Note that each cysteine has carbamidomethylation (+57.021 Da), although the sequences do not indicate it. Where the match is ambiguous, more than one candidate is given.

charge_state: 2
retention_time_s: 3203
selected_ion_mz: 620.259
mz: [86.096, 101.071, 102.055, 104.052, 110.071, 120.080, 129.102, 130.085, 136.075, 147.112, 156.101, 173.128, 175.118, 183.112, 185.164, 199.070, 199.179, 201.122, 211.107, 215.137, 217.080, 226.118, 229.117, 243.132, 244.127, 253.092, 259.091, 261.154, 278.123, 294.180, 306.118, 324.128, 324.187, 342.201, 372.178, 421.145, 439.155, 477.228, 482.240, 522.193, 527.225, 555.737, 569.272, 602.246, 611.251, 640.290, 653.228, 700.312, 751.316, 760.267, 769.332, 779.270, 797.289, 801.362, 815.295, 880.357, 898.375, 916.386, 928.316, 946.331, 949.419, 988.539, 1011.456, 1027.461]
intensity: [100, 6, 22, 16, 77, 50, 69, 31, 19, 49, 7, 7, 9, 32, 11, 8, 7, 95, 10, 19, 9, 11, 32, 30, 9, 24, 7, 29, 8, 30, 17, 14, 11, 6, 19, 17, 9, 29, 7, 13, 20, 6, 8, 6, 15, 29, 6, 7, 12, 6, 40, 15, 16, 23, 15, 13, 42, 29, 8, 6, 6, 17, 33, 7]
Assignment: EGHDTMSGMFK (0.99)
Molecular formula: C51H78N14O18S2 | Share of listed intensity explained: 49% | Species: Mytilus edulis | Neutral mass: 1238.503 Da
Fragment matches:
a1: 102.055
immonium M: 104.052
immonium H: 110.071
immonium F: 120.080
y1-H2O: 129.102
y1-NH3: 130.085
y1: 147.112
internal-DT-H2O: 199.070
internal-DT: 217.080
internal-HD: 253.092
y2: 294.180
b3-H2O: 306.118
b3: 324.128
b4-H2O: 421.145
b4: 439.155
y4: 482.240
b5-H2O: 522.193
y9++: 527.225
y10++: 555.737
y5: 569.272
p-H2O++: 611.251
b6-H2O: 653.228
y6: 700.312
b8-H2O: 797.289
y7: 801.362
b8: 815.295
y8-H2O: 898.375
y8: 916.386
b9-H2O: 928.316
b9: 946.331
Apparently also in the isolation window: EVLEEYSENK [z=2] - b2 229.117, y2 261.154, b3 342.201, y4 477.228, y5 640.290, y6 769.332, y8 1011.456

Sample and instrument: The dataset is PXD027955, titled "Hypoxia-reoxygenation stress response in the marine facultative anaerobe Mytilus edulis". Species sampled: Mytilus edulis. Sample details: material: digestive gland mitochondria; extract: phosphoprotein enrichment; treatment: hypoxia-reoxygenation (10 min anoxia, 15 min reoxygenation). Proteolytic enzyme: trypsin. The spectra were recorded on Q Exactive.